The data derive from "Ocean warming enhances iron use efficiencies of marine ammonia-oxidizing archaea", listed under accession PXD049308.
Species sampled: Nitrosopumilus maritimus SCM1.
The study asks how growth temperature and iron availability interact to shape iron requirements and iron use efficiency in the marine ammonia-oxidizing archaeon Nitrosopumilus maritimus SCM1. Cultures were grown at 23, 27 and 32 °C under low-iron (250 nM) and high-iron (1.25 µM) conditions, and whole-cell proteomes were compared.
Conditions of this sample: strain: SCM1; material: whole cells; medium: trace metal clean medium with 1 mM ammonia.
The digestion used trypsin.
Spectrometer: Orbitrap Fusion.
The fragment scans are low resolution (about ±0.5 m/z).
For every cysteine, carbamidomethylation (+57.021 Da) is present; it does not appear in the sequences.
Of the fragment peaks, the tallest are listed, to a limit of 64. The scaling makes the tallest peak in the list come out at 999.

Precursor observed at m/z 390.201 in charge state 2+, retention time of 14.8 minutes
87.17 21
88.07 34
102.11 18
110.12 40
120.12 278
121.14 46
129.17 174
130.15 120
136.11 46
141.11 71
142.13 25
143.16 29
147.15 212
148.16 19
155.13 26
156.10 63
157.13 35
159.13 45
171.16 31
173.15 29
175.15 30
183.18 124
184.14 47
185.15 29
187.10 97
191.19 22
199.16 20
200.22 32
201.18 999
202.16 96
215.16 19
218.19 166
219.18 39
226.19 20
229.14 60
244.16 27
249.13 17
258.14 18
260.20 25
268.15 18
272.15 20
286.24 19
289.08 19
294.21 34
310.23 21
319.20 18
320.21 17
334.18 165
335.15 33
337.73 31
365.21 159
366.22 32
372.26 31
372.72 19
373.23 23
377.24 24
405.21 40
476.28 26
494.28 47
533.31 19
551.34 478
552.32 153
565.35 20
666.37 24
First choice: DLGEFAK (confidence 0.99)
Theoretical neutral mass: 778.3861 Da | Explained intensity: 60% | Backbone bonds with an ion: 5 of 6 | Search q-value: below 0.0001 | Source protein: Thiamine-monophosphate kinase (thiL, A9A3T2) | Protein's organism: Nitrosopumilus maritimus | Order not fixed by the main ion series: D1-L2
Fragment matches: a1+ = 88.07 | imm F = 120.12 | y1-H2O+ = 129.17 | y1+ = 147.15 | y2-H2O+ = 200.22 | a2+ = 201.18 | y2+ = 218.19 | b2+ = 229.14 | y3+ = 365.21 | y3+ isotope = 366.22 | y4-H2O+ = 476.28 | y4+ = 494.28 | y5+ = 551.34 | y5+ isotope = 552.32